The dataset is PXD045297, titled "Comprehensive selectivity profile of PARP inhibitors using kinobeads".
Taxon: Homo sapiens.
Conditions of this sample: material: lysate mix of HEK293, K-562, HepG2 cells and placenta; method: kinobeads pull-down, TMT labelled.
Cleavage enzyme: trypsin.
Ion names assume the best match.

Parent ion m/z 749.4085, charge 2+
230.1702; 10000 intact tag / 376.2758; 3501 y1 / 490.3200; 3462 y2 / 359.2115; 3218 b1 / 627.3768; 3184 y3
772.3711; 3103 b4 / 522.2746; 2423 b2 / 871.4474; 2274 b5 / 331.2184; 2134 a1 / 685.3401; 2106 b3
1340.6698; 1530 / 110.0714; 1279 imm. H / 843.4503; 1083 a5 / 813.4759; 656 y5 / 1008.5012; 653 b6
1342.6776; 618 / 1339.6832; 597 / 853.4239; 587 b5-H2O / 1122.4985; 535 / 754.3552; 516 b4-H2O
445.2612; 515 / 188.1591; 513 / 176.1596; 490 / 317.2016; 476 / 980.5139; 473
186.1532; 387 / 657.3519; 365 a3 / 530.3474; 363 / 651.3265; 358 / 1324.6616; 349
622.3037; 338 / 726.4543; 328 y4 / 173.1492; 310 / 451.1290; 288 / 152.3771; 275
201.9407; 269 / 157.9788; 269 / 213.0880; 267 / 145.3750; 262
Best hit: [+229.1629]-EYYSVHNK[+229.1629]
Confidence: 0.99
Lower-ranked matches: -
Chemical formula: C63[13C]8H106N14[15N]2O19
Monoisotopic mass: 1496.8029 Da
Mass error: -0.3 ppm
Matched intensity: 81%
Backbone bonds with an ion: 7 of 7
Source protein: Hepatocyte growth factor receptor (MET, P08581)
Order not fixed by the main ion series: none